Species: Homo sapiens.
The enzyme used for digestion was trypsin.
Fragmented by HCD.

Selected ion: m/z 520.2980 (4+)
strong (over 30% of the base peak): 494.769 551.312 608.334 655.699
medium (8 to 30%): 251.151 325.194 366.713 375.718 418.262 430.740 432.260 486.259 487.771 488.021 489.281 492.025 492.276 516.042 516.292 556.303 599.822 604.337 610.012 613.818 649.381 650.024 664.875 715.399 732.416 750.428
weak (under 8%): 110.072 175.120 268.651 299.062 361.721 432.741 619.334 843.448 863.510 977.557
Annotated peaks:
- 175.120: y1 +R
- 430.740: y7²⁺
- 494.769: y8²⁺ +Q
- 551.312: y9²⁺ +L
- 608.334: y10²⁺ +N
- 664.875: y11²⁺ +L
- 715.399: y12²⁺ +T
- 610.012: y15³⁺ +RLE
- 655.699: y16³⁺ +H
- 492.025: y16⁴⁺
- 251.151: b2 +LH
- 649.381: b5 +RLE
- 325.194: b5²⁺
- 750.428: b6 +T
- 375.718: b6²⁺
- 863.510: b7 +L
- 432.260: b7²⁺
- 977.557: b8 +N
- 489.281: b8²⁺
- 843.448: y7-NH3
- 486.259: y8-NH3²⁺
- 599.822: y10-NH3²⁺
- 732.416: b6-H2O
- 366.713: b6-H2O²⁺
- 516.042: prec-NH3⁴⁺
- 110.072: imm(H)
- 492.276: y16⁴⁺+i
- 516.292: prec-NH3⁴⁺+i
Best candidate: LHRLETLNLQNNRLTSR (99%)
PTMs: none; Monoisotopic mass: 2077.1505 Da; Precursor mass error: +6.0 ppm; Share of listed intensity explained: 82%; Taxon: Homo sapiens; Order taken from the database: R3-E5, N11-S16